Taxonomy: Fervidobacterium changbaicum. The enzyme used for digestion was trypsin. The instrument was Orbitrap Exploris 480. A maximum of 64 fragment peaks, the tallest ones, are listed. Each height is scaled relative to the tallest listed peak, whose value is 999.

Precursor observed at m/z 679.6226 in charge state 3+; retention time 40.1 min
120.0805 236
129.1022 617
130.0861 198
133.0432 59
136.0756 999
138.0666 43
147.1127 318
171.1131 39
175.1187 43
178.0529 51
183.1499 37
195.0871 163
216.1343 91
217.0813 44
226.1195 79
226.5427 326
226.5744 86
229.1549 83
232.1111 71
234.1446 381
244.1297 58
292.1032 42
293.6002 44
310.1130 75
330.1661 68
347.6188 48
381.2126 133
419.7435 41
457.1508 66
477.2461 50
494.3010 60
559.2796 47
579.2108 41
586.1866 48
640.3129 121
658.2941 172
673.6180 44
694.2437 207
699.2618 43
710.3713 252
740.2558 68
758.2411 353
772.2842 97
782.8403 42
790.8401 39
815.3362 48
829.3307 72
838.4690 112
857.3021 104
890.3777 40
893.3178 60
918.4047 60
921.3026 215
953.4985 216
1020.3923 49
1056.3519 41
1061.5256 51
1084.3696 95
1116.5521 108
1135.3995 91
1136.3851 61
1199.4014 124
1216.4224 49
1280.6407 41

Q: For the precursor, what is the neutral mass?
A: 2035.846 Da, which is the difference m/z − 1.00728 multiplied by 3.

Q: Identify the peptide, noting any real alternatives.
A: HGDM(ox)EGDYYDKSEIFSK
Estimated confidence: very strong, 99%

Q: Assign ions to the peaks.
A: 120.0805 imm. F, 129.1022 y1-H2O, 130.0861 y1-NH3, 136.0756 imm. Y, 147.1127 y1, 195.0871 b2, 216.1343 y2-H2O, 217.0813 int. SE, 234.1446 y2, 244.1297 int. DK, 292.1032 b3-H2O, 293.6002 b5++, 310.1130 b3, 330.1661 int. SEI, 381.2126 y3, 419.7435 y7++, 457.1508 b4, 477.2461 y8++, 494.3010 y4, 586.1866 b5, 640.3129 y10++, 658.2941 parent-CH4SO+++, 673.6180 parent-H2O+++, 694.2437 b7-CH4SO, 699.2618 b12-NH3++, 710.3713 y6, 758.2411 b7, 772.2842 b13++, 838.4690 y7, 857.3021 b8-CH4SO, 921.3026 b8, 953.4985 y8, 1084.3696 b9, 1116.5521 y9, 1135.3995 b10-CH4SO, 1199.4014 b10

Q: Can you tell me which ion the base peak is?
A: The peak at m/z 136.0756 is assigned to imm. Y, which represents the immonium ion of tyrosine.

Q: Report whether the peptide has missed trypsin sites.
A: 1, namely after K11.